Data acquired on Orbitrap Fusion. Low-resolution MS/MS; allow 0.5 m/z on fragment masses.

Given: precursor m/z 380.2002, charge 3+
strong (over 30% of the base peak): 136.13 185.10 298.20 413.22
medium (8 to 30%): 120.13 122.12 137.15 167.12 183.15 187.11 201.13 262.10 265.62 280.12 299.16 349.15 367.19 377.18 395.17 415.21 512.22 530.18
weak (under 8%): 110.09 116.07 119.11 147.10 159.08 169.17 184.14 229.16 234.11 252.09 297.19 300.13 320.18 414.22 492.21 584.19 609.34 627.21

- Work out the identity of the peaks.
  * 185.10 = y1 +R[Label:13C(6)15N(4)]
* 298.20 = y2 +L
* 413.22 = y3 +D
* 609.34 = y5 +PV
* 415.21 = b3 +YK[Label:13C(6)15N(2)]D
* 530.18 = b4 +D
* 265.62 = b4++
* 627.21 = b5 +P
* 167.12 = y1-H2O
* 280.12 = y2-H2O
* 395.17 = y3-H2O
* 512.22 = y4 or b4-H2O
* 136.13 = Imm-Y
* 414.22 = y3 13C

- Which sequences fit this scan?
  1. YK[Label:13C(6)15N(2)]DDPVDLR[Label:13C(6)15N(4)] (very strong)

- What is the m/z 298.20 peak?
  m/z 298.20 is identified as y2, representing the last 2 residues (LR), charge 1+.

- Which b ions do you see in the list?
  b3, b4 and b5.

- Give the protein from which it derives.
  Thyroid hormone receptor-associated protein 3 (THRAP3, Q9Y2W1), residues 710 to 718.